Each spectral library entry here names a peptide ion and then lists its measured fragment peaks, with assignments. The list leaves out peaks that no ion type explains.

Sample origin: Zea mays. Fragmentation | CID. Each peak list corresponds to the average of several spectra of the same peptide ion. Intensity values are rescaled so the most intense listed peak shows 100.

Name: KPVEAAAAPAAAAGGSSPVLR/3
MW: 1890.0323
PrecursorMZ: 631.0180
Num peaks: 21
418.229 10 b9^2+
484.316 11 y4
485.312 7 y4 isotope
507.287 5 b5-H2O
539.273 5 internal PVEAAA
571.348 17 y5
658.380 14 y6
667.371 22 b7
710.404 8 a8
715.399 27 y7
738.405 100 b8
754.412 3 y8-H2O
772.420 91 y8
835.454 2 b9
843.454 59 y9
906.492 36 b10
907.484 9 b10 isotope
914.493 16 y10
977.524 10 b11
985.537 4 y11
1056.568 7 y12
Reliability: confident

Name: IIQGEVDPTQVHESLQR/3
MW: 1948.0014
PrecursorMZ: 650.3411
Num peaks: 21
227.168 12 b2
315.125 17 internal QGE
384.250 11 a4
412.248 12 b4
442.185 12 internal DPTQ
503.281 14 y4
574.939 36 y15^3+
597.804 78 y10^2+
598.306 97 y10^2+ isotope
632.326 40 y5
655.320 30 y11^2+
704.851 39 y12^2+
769.379 92 y6
797.884 100 y14^2+
852.904 33 y15-H2O^2+
853.401 71 y15-NH3^2+
861.912 73 y15^2+
868.448 19 y7
996.502 12 y8
1194.602 21 y10
1195.611 22 y10 isotope
Reliability: confident